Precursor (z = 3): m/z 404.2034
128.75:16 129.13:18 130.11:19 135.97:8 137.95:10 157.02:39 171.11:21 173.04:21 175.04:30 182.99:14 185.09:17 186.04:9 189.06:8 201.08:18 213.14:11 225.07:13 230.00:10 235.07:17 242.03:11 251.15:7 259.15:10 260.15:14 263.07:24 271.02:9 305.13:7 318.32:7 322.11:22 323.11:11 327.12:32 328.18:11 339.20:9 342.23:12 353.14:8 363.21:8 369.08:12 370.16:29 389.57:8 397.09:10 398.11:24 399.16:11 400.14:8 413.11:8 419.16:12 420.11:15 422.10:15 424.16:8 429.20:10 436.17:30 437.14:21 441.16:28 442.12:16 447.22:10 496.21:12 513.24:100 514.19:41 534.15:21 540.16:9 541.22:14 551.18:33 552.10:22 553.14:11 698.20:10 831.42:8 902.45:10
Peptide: RLGADFDNFR
Reliability: confident
PTMs: none
Formula: C53H79N17O16
Precursor error: -0.6 ppm
Matched intensity: 41%
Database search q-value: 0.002
Protein: Protein GrpE (grpE, Q114R5)
Measured neutral mass: 1209.588 Da
Peak labels: 175.04 y1 | 322.11 y2 | 436.17 y3 | 551.18 y4 | 698.20 y5 | 327.12 b3 | 513.24 b5 | 157.02 y1-H2O | 305.13 y2-NH3 | 419.16 y3-NH3 | 534.15 y4-NH3 | 129.13 a1 | 242.03 a2 | 370.16 a4 | 514.19 b5 isotope

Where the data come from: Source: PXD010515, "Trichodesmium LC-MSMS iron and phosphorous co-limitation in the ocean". The sample was prepared from Trichodesmium erythraeum IMS101. Conditions of this sample: strain: IMS101. Digestion: trypsin. Instrument: Orbitrap Fusion. Expect fragment mass errors of up to 0.5 m/z.